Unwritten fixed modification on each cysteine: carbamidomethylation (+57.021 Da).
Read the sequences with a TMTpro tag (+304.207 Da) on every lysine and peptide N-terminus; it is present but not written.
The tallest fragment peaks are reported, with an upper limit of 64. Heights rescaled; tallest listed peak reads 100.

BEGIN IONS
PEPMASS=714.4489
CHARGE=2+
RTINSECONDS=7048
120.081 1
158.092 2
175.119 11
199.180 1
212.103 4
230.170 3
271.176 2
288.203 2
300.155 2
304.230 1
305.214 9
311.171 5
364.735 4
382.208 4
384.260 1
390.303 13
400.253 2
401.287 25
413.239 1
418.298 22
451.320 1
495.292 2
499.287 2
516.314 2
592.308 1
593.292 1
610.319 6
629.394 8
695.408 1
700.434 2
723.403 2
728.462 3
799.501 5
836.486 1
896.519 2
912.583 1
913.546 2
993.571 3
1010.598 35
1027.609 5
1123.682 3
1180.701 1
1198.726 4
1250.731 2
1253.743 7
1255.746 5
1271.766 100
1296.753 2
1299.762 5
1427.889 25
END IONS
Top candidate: LPNVALDLLR
Confidence: confident
Modifications: only the fixed ones; Formula: C59[13C]7H115N15[15N]2O17; Calculated mass: 1426.8832 Da; Error: +0.0 ppm; Protein: Myb-binding protein 1A (Mybbp1a, Q7TPV4); Location: 262-271; Precursor neutral mass: 1426.883 Da; Order not fixed by the main ion series: none
Annotated peaks:
y1-NH3+: 158.092
y1+: 175.119
int PN: 212.103
y2-NH3+: 271.176
y2+: 288.203
int ALD: 300.155
tag ion: 305.214
int PNV: 311.171
int PNVA: 382.208
y3-NH3+: 384.260
a1+: 390.303
y7++: 400.253
y3+: 401.287
int ALDL: 413.239
b1+: 418.298
int PNVAL: 495.292
y4-NH3+: 499.287
y4+: 516.314
int PNVALD: 610.319
b3+: 629.394
y6+: 700.434
b4+: 728.462
b5+: 799.501
y8-NH3+: 896.519
b6+: 912.583
y8+: 913.546
y9-NH3+: 993.571
y9+: 1010.598
b7+: 1027.609
parent+: 1427.889

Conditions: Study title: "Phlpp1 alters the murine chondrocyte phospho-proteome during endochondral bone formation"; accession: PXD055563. Species of origin: Mus musculus. Sample conditions: material: chondrocytes; extract: total protein (unenriched); fraction: 06. Protease for the digest: trypsin. The instrument in this experiment was Orbitrap Fusion Lumos.